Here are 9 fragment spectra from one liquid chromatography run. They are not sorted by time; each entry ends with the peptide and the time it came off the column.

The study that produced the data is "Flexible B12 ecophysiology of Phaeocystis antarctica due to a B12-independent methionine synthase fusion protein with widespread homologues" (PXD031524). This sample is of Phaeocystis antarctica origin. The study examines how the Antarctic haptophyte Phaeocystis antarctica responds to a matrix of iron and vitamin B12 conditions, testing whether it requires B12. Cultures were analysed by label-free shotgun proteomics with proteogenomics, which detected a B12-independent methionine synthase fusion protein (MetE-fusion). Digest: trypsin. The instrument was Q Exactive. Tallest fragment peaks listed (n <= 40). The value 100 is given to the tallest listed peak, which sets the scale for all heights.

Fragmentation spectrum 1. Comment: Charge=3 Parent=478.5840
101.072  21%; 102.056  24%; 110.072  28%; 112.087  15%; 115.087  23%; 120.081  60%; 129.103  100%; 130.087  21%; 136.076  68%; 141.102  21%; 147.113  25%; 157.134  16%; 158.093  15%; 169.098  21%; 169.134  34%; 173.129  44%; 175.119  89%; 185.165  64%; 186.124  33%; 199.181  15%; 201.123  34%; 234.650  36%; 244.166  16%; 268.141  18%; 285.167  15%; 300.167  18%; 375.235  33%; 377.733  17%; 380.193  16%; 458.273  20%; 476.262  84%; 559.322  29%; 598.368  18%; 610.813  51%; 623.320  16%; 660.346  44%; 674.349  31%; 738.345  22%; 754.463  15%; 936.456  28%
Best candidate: GKNPVSLDTM[+15.9949]SIR
Est. probability: 90%
Peak identities:
| m/z | ion |
|---|---|
| 112.087 | immonium R-NH3 |
| 158.093 | y1-NH3 |
| 169.098 | b2-NH3 |
| 175.119 | y1 |
| 186.124 | b2 |
| 300.167 | b3 |
| 375.235 | y3 |
| 380.193 | b4-NH3 |
| 458.273 | y4-CH4SO |
| 559.322 | y5-CH4SO |
| 623.320 | y5 |
| 674.349 | y6-CH4SO |
| 738.345 | y6 |
Retention time: 34.6 min

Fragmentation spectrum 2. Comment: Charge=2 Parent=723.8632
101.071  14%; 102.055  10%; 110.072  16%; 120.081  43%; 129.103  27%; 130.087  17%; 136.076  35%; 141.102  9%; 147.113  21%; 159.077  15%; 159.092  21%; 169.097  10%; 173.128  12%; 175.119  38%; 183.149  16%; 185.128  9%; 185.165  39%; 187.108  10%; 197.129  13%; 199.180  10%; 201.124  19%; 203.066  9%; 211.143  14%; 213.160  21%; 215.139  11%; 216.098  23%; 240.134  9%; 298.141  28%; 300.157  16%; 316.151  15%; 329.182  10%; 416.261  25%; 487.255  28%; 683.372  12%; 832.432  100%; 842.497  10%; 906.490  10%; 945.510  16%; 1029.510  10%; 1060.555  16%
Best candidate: DSLADLPGFDAAVR
Est. probability: 99%
Peak identities:
| m/z | ion |
|---|---|
| 120.081 | immonium F |
| 175.119 | y1 |
| 203.066 | b2 |
| 298.141 | b3-H2O |
| 300.157 | internal LAD |
| 316.151 | b3 |
| 416.261 | y4 |
| 832.432 | y8 |
| 945.510 | y9 |
| 1060.555 | y10 |
Retention time: 79.3 min

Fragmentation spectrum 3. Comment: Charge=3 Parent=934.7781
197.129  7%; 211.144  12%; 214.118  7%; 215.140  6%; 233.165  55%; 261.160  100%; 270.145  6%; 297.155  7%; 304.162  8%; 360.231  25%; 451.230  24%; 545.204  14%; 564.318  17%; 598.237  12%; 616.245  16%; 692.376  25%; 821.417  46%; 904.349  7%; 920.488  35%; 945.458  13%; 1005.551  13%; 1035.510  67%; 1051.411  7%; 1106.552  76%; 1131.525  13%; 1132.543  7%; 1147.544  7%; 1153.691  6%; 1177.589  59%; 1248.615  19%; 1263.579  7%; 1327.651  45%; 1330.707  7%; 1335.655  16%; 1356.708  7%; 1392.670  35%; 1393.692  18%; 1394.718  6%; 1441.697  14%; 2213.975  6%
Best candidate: LFVPATC[+57.0215]DASSNFGSAAADVEQLFER
Est. probability: 99%
Peak identities:
| m/z | ion |
|---|---|
| 197.129 | internal VP |
| 214.118 | internal AAA |
| 233.165 | a2 |
| 261.160 | b2 |
| 270.145 | internal PAT |
| 304.162 | y2 |
| 360.231 | b3 |
| 451.230 | y3 |
| 545.204 | internal PATC[+57.0215]D |
| 564.318 | y4 |
| 616.245 | internal PATC[+57.0215]DA |
| 692.376 | y5 |
| 821.417 | y6 |
| 920.488 | y7 |
| 1035.510 | y8 |
| 1106.552 | y9 |
| 1131.525 | b11-H2O |
| 1177.589 | y10 |
| 1248.615 | y11 |
| 1263.579 | b12 |
| 1335.655 | y12 |
| 1392.670 | y13 |
Retention time: 108.3 min

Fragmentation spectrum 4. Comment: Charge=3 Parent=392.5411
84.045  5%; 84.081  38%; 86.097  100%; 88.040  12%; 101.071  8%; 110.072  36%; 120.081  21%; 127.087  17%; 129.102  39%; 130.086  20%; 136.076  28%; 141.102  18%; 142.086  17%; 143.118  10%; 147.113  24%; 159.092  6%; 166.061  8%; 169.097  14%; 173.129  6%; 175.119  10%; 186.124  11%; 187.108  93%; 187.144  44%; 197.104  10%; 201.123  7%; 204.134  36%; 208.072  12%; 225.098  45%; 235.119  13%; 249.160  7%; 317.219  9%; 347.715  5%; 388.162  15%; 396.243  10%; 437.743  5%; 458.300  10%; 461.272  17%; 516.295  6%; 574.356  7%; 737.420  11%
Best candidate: DVSHYIGSIGK
Est. probability: 99%
Peak identities:
| m/z | ion |
|---|---|
| 84.081 | immonium K-NH3 |
| 86.097 | immonium L/I |
| 88.040 | a1 |
| 110.072 | immonium H |
| 129.102 | y1-H2O |
| 130.086 | y1-NH3 |
| 136.076 | immonium Y |
| 147.113 | y1 |
| 173.129 | internal SI-CO |
| 186.124 | y2-H2O |
| 187.108 | a2 |
| 197.104 | internal SH-CO |
| 201.123 | internal SI |
| 204.134 | y2 |
| 225.098 | internal SH |
| 317.219 | y3 |
| 388.162 | internal SHY |
| 437.743 | y8²⁺ |
| 461.272 | y5 |
| 574.356 | y6 |
| 737.420 | y7 |
Retention time: 45.6 min

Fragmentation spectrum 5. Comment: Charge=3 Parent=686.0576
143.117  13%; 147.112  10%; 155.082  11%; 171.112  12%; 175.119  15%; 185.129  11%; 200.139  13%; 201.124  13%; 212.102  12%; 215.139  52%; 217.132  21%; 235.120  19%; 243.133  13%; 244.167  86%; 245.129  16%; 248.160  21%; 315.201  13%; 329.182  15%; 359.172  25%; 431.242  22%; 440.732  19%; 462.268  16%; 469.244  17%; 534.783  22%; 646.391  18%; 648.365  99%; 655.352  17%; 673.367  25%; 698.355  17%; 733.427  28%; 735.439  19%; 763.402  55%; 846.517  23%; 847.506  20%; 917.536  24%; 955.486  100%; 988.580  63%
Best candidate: AGAKPSEGLSGLAALSALFAPK
Est. probability: 99%
Peak identities:
| m/z | ion |
|---|---|
| 143.117 | internal GL-CO |
| 147.112 | y1 |
| 171.112 | internal GL |
| 185.129 | internal LA |
| 200.139 | internal AK |
| 201.124 | internal LS |
| 244.167 | y2 |
| 315.201 | y3 |
| 329.182 | internal SGLA |
| 440.732 | b10-H2O²⁺ |
| 462.268 | y4 |
| 469.244 | b11-H2O²⁺ |
| 534.783 | b12²⁺ |
| 646.391 | y6 |
| 698.355 | b8 |
| 733.427 | y7 |
| 846.517 | y8 |
| 917.536 | y9 |
| 955.486 | b11 |
| 988.580 | y10 |
Retention time: 112.7 min

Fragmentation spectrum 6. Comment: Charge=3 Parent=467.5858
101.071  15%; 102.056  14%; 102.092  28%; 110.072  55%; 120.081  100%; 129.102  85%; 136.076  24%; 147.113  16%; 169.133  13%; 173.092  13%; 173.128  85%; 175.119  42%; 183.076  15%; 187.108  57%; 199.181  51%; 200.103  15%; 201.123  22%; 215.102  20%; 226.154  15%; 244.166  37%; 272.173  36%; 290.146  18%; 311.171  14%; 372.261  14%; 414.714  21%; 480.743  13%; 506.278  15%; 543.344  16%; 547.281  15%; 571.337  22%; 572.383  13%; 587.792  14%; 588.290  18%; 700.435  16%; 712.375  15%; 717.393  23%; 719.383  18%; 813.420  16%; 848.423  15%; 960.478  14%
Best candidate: IIDVDQGLKEDR
Est. probability: 99%
Peak identities:
| m/z | ion |
|---|---|
| 101.071 | immonium Q |
| 102.056 | immonium E |
| 175.119 | y1 |
| 199.181 | a2 |
| 290.146 | y2 |
| 414.714 | y7-NH3²⁺ |
| 480.743 | y8²⁺ |
| 547.281 | y4 |
| 587.792 | y10²⁺ |
| 588.290 | y10²⁺ 13C |
| 717.393 | y6 |
| 960.478 | y8 |
Retention time: 37.0 min

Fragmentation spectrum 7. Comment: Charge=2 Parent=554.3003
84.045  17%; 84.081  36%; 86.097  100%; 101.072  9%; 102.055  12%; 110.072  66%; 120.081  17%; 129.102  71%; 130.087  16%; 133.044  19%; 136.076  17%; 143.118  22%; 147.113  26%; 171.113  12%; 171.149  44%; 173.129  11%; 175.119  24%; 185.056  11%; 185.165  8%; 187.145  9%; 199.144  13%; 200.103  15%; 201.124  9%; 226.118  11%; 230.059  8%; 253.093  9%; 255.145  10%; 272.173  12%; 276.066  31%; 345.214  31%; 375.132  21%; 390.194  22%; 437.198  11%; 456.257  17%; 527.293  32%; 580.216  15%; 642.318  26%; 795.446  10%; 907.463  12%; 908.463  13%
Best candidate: C[+57.0215]DVLFKPTK
Est. probability: 99%
Peak identities:
| m/z | ion |
|---|---|
| 84.081 | immonium K-NH3 |
| 86.097 | immonium L/I |
| 120.081 | immonium F |
| 129.102 | y1-H2O |
| 130.087 | y1-NH3 |
| 133.044 | a1 |
| 147.113 | y1 |
| 276.066 | b2 |
| 345.214 | y3 |
| 375.132 | b3 |
Retention time: 31.8 min

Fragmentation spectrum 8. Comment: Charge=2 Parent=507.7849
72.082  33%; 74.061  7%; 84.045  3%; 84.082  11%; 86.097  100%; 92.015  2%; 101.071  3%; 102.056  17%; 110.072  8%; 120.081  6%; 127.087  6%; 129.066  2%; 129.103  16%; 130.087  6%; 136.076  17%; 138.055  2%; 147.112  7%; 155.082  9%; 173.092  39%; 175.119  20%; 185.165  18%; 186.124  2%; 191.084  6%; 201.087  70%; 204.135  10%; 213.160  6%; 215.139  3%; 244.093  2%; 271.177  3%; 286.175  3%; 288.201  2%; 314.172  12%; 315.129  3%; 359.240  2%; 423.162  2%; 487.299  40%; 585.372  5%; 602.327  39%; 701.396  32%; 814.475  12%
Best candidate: AEIVDGAALR
Est. probability: 99%
Peak identities:
| m/z | ion |
|---|---|
| 72.082 | immonium V |
| 84.045 | immonium E-H2O |
| 86.097 | immonium L/I |
| 101.071 | internal GA-CO |
| 102.056 | immonium E |
| 129.066 | internal GA |
| 173.092 | a2 |
| 175.119 | y1 |
| 185.165 | internal IV-CO |
| 201.087 | b2 |
| 213.160 | internal IV |
| 244.093 | internal DGA |
| 271.177 | y2-NH3 |
| 286.175 | a3 |
| 288.201 | y2 |
| 314.172 | b3 |
| 315.129 | internal DGAA |
| 359.240 | y3 |
| 487.299 | y5 |
| 602.327 | y6 |
| 701.396 | y7 |
| 814.475 | y8 |
Retention time: 35.8 min

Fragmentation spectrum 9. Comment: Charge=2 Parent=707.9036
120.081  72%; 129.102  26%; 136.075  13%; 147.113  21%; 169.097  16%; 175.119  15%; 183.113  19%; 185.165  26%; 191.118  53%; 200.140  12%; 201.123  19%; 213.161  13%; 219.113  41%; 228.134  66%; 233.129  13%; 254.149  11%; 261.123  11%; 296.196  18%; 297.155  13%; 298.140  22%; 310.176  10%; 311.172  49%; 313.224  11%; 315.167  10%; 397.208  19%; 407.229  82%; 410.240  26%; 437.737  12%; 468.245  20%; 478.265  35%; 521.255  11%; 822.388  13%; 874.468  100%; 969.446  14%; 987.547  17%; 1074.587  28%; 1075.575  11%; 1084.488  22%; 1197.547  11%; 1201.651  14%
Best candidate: AGVLSLPAEVAPYK
Est. probability: 99%
Peak identities:
| m/z | ion |
|---|---|
| 129.102 | y1-H2O |
| 136.075 | immonium Y |
| 147.113 | y1 |
| 169.097 | internal PA |
| 183.113 | internal LS-H2O |
| 185.165 | internal VL-CO |
| 200.140 | a3 |
| 201.123 | internal LS |
| 213.161 | internal VL |
| 228.134 | b3 |
| 233.129 | internal PY-CO |
| 261.123 | internal PY |
| 298.140 | internal PAE |
| 310.176 | y2 |
| 397.208 | internal PAEV |
| 407.229 | y3 |
| 410.240 | b5-H2O |
| 437.737 | y8²⁺ |
| 468.245 | internal PAEVA |
| 478.265 | y4 |
| 874.468 | y8 |
| 987.547 | y9 |
| 1074.587 | y10 |
Retention time: 73.5 min